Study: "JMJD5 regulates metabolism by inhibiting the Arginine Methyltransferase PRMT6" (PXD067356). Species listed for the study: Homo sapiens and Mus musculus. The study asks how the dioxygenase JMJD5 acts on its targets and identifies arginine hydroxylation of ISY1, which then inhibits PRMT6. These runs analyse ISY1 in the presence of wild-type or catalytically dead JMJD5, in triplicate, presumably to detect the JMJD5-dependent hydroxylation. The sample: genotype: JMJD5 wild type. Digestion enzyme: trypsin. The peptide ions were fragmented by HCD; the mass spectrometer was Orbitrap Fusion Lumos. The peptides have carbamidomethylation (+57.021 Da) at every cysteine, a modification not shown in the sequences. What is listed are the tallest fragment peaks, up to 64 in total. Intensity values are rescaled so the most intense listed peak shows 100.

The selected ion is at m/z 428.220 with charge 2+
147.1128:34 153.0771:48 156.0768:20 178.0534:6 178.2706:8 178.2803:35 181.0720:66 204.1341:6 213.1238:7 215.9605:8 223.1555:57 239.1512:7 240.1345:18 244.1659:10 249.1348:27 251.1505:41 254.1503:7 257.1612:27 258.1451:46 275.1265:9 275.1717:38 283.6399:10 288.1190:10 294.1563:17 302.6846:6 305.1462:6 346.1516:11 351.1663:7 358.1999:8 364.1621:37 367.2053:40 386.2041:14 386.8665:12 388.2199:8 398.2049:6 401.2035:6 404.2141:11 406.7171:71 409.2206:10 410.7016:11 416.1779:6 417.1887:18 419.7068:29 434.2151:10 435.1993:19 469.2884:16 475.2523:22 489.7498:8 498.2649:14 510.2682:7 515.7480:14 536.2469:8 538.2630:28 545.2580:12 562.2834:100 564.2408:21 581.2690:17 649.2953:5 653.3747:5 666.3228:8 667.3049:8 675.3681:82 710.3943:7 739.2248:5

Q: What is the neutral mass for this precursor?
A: Take the m/z, subtract 1.00728, multiply what remains by 2, and you get 854.425 Da.

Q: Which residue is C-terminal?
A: Lysine, symbol K.

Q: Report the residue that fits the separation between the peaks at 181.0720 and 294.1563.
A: Observed 113.0843, residue mass 113.0841, matched to leucine or isoleucine (L/I).

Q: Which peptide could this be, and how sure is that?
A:
#1 [Carbamyl]-HISAEQK [high, 90%]

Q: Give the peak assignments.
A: 562.2834 [y5], 675.3681 [y6], 181.0720 [b1], 153.0771 [a1], 258.1451 [y2-NH3], 275.1717 [y2], 147.1128 [y1], 419.7068 [parent-NH3++], 257.1612 [y2-H2O], 475.2523 [y4], 294.1563 [b2], 581.2690 [b5], 386.2041 [y3-H2O], 545.2580 [y5-NH3], 404.2141 [y3], 434.2151 [b4-H2O], 288.1190 [internal SAE], 401.2035 [internal ISAE], 416.1779 [internal SAEQ]